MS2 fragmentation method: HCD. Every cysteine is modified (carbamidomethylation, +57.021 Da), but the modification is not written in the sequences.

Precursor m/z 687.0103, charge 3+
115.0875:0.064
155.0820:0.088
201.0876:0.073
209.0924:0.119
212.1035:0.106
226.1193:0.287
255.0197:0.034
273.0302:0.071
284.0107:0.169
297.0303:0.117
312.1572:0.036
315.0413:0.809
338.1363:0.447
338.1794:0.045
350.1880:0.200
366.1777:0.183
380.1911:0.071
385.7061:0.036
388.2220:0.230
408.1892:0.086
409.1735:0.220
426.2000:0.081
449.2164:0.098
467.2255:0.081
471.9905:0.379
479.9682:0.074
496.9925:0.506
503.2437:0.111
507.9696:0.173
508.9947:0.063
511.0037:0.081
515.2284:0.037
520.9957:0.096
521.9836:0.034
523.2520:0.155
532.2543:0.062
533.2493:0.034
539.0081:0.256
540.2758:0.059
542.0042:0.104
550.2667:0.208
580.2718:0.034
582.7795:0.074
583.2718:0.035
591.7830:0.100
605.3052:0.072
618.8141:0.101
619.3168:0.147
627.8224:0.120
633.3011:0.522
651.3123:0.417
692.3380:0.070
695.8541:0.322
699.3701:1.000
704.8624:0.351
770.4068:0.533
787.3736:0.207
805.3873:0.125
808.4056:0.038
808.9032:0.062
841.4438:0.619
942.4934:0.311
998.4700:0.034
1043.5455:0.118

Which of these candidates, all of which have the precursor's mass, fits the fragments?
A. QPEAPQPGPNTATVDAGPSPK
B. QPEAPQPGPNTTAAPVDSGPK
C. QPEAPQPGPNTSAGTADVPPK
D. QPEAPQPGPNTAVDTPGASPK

QPEAPQPGPNTTAAPVDSGPK, choice B. Counting the matched b and y ions gives 11 for A, 16 for B, 9 for C and 9 for D.

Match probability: 99%
Ion assignments: y4+ = 388.2220, y5+ = 503.2437, y7+ = 699.3701, y7++ = 350.1880, y8+ = 770.4068, y8++ = 385.7061, y9+ = 841.4438, y10+ = 942.4934, y11+ = 1043.5455, y13++ = 627.8224, y15++ = 704.8624, b2+ = 226.1193, b4+ = 426.2000, b5+ = 523.2520, b6+ = 651.3123, b8+ = 805.3873, y13-H2O++ = 618.8141, y15-H2O++ = 695.8541, y17-H2O++ = 808.4056, y17-NH3++ = 808.9032, b2-NH3+ = 209.0924, b3-NH3+ = 338.1363, b4-H2O+ = 408.1892, b4-NH3+ = 409.1735, b6-H2O+ = 633.3011, b8-H2O+ = 787.3736, b10-H2O+ = 998.4700, PG internal = 155.0820, EA internal = 201.0876, PN internal = 212.1035, PVD internal = 312.1572, PGPN internal = 366.1777, PQPG internal = 380.1911, PGPNT internal = 467.2255, y13-H2O++ iso1 = 619.3168